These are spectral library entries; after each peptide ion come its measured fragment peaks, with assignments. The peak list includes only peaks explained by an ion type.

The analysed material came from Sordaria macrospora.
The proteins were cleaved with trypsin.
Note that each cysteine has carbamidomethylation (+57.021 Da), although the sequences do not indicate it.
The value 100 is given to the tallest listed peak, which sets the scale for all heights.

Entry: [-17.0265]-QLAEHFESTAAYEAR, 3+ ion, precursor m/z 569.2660
609.298 : 100 [y5];
538.261 : 79 [y4];
838.373 : 66 [b7];
680.335 : 56 [y6];
246.155 : 41 [y2];
907.394 : 34 [b8-H2O];
375.198 : 34 [y3];
136.076 : 33 [imm. Y];
562.261 : 29 [b5];
709.331 : 27 [b6];
1008.441 : 26 [b9-H2O];
175.119 : 16 [y1];
197.128 : 13 [a2];
925.404 : 12 [b8];
1079.480 : 11 [b10-H2O];
534.269 : 10 [a5];
781.384 : 10 [y7];
207.112 : 9 [b2-H2O];
185.128 : 7 [int. LA];
120.081 : 7 [imm. F];
143.081 : 6 [int. AA];
414.178 : 6 [int. EHF];
157.133 : 6 [int. LA-CO];
810.377 : 6 [a7]
Estimated confidence: secure, 99%

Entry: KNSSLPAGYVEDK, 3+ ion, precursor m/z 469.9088
530.293 : 100 [b5];
710.337 : 76 [y6];
781.372 : 55 [y7];
262.140 : 33 [y2];
490.250 : 28 [y4];
136.075 : 26 [imm. Y];
373.172 : 23 [y3-H2O];
878.424 : 21 [y8];
391.183 : 19 [y3];
439.715 : 18 [y8^2];
512.282 : 18 [b5-H2O];
141.102 : 16 [int. PA-CO];
129.103 : 13 [y1-H2O];
417.208 : 13 [b4];
147.113 : 12 [y1];
193.097 : 12 [int. GY-CO];
513.266 : 11 [b5-NH3];
226.118 : 11 [b2-NH3];
243.144 : 11 [b2];
653.318 : 10 [y5];
169.097 : 10 [int. PA];
221.092 : 10 [int. GY];
399.197 : 8 [b4-H2O];
389.180 : 8 [int. PAGY];
502.299 : 7 [a5];
320.161 : 7 [int. GYV];
292.128 : 6 [int. AGY];
755.399 : 5 [b8];
344.145 : 5 [int. VED];
130.086 : 5 [y1-NH3];
488.248 : 4 [int. PAGYV];
244.128 : 4 [y2-H2O]
Estimated confidence: secure, 99%

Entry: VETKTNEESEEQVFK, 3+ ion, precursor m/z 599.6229
201.124 : 100 [a2];
866.427 : 92 [y7];
129.102 : 83 [y1-H2O];
294.181 : 60 [y2];
229.118 : 58 [b2];
650.353 : 34 [y5];
230.150 : 27 [int. TK];
779.386 : 27 [y6];
995.461 : 26 [y8];
785.373 : 25 [b7-NH3];
147.112 : 23 [y1];
1339.582 : 21 [y11];
840.891 : 20 [y14-NH3^2];
393.248 : 20 [y3];
521.308 : 14 [y4];
977.461 : 12 [y8-H2O];
130.086 : 11 [y1-NH3];
1322.578 : 10 [y11-NH3];
1238.545 : 9 [y10];
474.180 : 9 [int. TNEE];
802.388 : 8 [b7];
217.082 : 7 [int. ES];
632.336 : 6 [y5-H2O];
212.139 : 5 [int. TK-H2O];
504.282 : 5 [y4-NH3];
387.149 : 5 [int. EEQ]
Estimated confidence: secure, 99%

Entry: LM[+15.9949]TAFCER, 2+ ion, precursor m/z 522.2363
783.344 : 100 [y6];
86.097 : 49 [imm. L/I];
682.298 : 38 [y5];
611.260 : 30 [y4];
261.126 : 15 [b2];
464.192 : 12 [y3];
175.119 : 12 [y1];
197.128 : 9 [b2-CH4SO];
490.238 : 8 [p-CH4SO^2];
765.336 : 7 [y6-H2O];
866.382 : 7 [y7-CH4SO];
456.688 : 5 [y7-H2O^2];
362.174 : 5 [b3];
930.373 : 5 [y7];
344.162 : 5 [b3-H2O];
447.164 : 4 [y3-NH3];
84.045 : 4 [imm. E-H2O];
298.176 : 4 [b3-CH4SO];
304.161 : 4 [y2];
249.090 : 3 [int. M[+15.9949]T];
120.081 : 3 [imm. F];
383.168 : 3 [y6-H2O^2];
74.059 : 2 [imm. T]
Estimated confidence: secure, 99%

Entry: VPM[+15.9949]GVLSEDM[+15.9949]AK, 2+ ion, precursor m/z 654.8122
605.277 : 100 [y11^2];
573.278 : 81 [y11-CH4SO^2];
965.462 : 51 [y9];
809.369 : 47 [y7];
129.102 : 31 [y1-H2O];
745.375 : 30 [y7-CH4SO];
696.286 : 28 [y6];
1048.496 : 26 [y10-CH4SO];
901.461 : 24 [y9-CH4SO];
622.815 : 22 [p-CH4SO^2];
401.185 : 21 [b4];
245.095 : 18 [int. PM[+15.9949]];
169.133 : 16 [a2];
197.128 : 12 [b2];
147.113 : 11 [y1];
480.212 : 9 [y4];
908.429 : 9 [y8];
365.185 : 8 [y3];
304.132 : 8 [int. M[+15.9949]GV];
632.287 : 7 [y6-CH4SO];
337.186 : 6 [b4-CH4SO];
130.086 : 5 [y1-NH3];
302.116 : 5 [int. PM[+15.9949]G];
609.251 : 4 [y5];
514.271 : 4 [int. PM[+15.9949]GVL]
Estimated confidence: secure, 99%

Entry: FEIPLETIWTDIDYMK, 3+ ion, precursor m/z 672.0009
159.092 : 100 [imm. W];
1071.476 : 98 [y8];
885.403 : 82 [y7];
277.117 : 79 [b2];
340.187 : 62 [int. EIP];
249.123 : 58 [a2];
669.325 : 44 [y5];
784.350 : 42 [y6];
183.149 : 37 [int. IP-CO];
211.144 : 34 [int. IP];
556.243 : 27 [y4];
278.152 : 19 [y2];
830.427 : 16 [b7];
147.112 : 14 [y1];
1054.454 : 11 [y8-NH3];
445.190 : 8 [int. TDID];
344.145 : 7 [int. DID];
812.408 : 7 [b7-H2O];
390.200 : 7 [b3];
392.181 : 6 [int. IDY];
600.339 : 5 [b5];
260.143 : 5 [y2-H2O]
Estimated confidence: secure, 99%